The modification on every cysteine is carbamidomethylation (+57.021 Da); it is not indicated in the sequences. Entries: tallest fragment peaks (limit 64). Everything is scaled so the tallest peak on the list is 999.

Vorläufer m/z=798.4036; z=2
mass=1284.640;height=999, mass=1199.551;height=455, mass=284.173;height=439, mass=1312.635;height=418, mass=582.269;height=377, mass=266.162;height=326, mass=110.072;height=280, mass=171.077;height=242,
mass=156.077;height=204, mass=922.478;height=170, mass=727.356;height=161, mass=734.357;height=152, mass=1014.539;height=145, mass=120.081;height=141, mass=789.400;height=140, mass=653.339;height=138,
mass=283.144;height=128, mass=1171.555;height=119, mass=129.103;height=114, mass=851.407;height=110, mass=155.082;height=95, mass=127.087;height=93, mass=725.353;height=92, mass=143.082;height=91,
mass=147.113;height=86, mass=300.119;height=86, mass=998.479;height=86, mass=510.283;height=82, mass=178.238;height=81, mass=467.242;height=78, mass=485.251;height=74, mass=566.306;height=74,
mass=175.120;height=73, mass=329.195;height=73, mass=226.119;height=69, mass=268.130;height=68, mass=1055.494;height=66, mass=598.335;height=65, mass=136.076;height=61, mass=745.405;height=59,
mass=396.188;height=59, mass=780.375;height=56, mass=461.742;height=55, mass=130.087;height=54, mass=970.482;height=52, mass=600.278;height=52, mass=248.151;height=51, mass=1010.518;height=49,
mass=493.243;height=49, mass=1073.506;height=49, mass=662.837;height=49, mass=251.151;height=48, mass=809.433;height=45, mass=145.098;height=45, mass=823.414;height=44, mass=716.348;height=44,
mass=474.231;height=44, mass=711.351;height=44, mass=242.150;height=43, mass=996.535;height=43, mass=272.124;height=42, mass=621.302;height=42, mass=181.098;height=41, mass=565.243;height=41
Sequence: FYRDPTAFGSGIHK
Reliability: 99%
Lower-ranked matches: none
PTMs: none
Theoretical neutral mass: 1594.7892 Da
Protein match: Hyaluronan and proteoglycan link protein 1 (HAPLN1, P10915)
Measured neutral mass: 1594.793 Da
Annotated peaks:
| m/z | ion |
|---|---|
| 110.07 | imm. H |
| 120.08 | imm. F |
| 129.10 | y(1)-H2O |
| 130.09 | y(1)-NH3 |
| 136.08 | imm. Y |
| 147.11 | y(1) |
| 251.15 | internal IH |
| 266.16 | y(2)-H2O |
| 283.14 | a(2) |
| 284.17 | y(2) |
| 467.24 | b(3) |
| 565.24 | b(4)-NH3 |
| 582.27 | b(4) |
| 598.34 | y(6) |
| 600.28 | b(11)^2 |
| 716.35 | b(13)-H2O^2 |
| 725.35 | b(13)^2 |
| 745.41 | y(7) |
| 780.38 | b(6) |
| 789.40 | precursor-H2O^2 |
| 823.41 | a(7) |
| 851.41 | b(7) |
| 970.48 | a(8) |
| 996.54 | y(10)-H2O |
| 998.48 | b(8) |
| 1014.54 | y(10) |
| 1055.49 | b(9) |
| 1171.56 | a(11) |
| 1199.55 | b(11) |
| 1284.64 | a(12) |
| 1312.64 | b(12) |

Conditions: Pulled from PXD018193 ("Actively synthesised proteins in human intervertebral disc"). Sample source (organism): Homo sapiens. Experimental condition: material: annulus fibrosus; clinical group: adolescent idiopathic scoliosis (young, non-degenerated); treatment: ex vivo explant culture with heavy arginine and lysine in hypoxia (1% oxygen); time: 7 days; medium: arginine- and lysine-free alpha-MEM with 10% dialysed FBS, Arg6 and Lys4. Protein digestion was performed with trypsin. Spectra were recorded on Orbitrap Fusion Lumos using HCD fragmentation.